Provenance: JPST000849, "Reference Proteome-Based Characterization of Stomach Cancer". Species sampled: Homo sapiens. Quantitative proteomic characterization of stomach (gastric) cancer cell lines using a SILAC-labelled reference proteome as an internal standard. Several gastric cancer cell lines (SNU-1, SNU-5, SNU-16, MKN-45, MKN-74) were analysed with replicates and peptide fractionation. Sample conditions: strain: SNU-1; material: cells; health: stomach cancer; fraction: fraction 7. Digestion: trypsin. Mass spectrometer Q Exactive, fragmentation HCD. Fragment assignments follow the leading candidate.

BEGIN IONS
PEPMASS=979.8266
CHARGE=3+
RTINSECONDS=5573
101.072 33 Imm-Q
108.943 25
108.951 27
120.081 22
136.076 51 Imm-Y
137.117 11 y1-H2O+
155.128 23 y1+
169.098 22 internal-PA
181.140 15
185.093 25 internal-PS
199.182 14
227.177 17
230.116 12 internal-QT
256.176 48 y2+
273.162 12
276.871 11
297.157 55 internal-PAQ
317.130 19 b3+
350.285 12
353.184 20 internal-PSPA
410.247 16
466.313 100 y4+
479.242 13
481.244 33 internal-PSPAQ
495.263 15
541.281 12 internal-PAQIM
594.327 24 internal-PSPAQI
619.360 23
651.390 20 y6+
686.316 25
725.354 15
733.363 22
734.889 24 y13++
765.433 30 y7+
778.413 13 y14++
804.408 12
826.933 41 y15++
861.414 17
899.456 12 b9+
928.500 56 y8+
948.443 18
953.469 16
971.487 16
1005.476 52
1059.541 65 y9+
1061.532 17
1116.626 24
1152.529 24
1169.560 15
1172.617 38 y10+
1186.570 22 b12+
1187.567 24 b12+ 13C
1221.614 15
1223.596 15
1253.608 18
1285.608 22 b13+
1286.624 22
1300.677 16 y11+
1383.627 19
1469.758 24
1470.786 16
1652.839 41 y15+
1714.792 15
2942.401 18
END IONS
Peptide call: MGQLGLGNQTDAVPSPAQIMYNGQPITK[Label:13C(6)15N(2)]
Confidence: high
Mods: a heavy SILAC label on K28
Calculated mass: 2936.4616 Da
Precursor mass error: -1.2 ppm
Explained intensity: 58%
Cleavages seen: 15 of 27
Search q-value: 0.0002
Protein's organism: Homo sapiens
Neutral mass: 2936.458 Da
Stretches of unproven order: M1-Q3, L4-Q9, T10-A12, P16-A17, G23-Q24, P25-I26